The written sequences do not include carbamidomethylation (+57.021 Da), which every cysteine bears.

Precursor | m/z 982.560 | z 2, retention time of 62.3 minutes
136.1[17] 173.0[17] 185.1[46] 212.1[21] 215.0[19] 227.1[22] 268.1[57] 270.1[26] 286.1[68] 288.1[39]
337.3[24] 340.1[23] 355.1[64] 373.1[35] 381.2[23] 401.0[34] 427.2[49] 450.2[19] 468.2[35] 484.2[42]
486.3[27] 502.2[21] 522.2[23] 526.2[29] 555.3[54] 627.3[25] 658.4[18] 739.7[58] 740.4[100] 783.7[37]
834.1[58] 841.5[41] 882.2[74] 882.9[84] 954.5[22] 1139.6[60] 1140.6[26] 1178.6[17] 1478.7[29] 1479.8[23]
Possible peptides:
1. IATLSPEIGQLTLTVGSAGK[Label:13C(6)15N(2)]	confident
Elemental formula: C80[13C]6H150N20[15N]2O29; Share of listed intensity explained: 55%; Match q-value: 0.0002; Source protein: Probable kynurenine--oxoglutarate transaminase BNA3 (BNA3, P47039); Residues: 252-271; Species: Saccharomyces cerevisiae; Residues whose order the peaks leave open: I1-A2, P6-I8, G9-Q10, G16-A18, G19-K20
Assigned peaks: 212.1 [y2]; 427.2 [y5]; 526.2 [y6]; 627.3 [y7]; 740.4 [y8]; 841.5 [y9]; 954.5 [y10]; 1139.6 [y12]; 1478.7 [y15]; 739.7 [y15^2]; 783.7 [y16^2]; 185.1 [b2]; 286.1 [b3]; 486.3 [b5]; 268.1 [b3-H2O]; 381.2 [b4-H2O]; 468.2 [b5-H2O]; 555.3 [a6]; 1140.6 [y12 iso1]; 1479.8 [y15 iso1]

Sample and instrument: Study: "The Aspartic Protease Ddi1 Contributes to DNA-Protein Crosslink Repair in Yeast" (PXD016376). Source species: Saccharomyces cerevisiae. Sample details: material: chromatin fraction. Proteins were proteolysed with trypsin. Mass spectrometer Orbitrap Fusion, fragmentation HCD. Fragment tolerance: 0.5 m/z.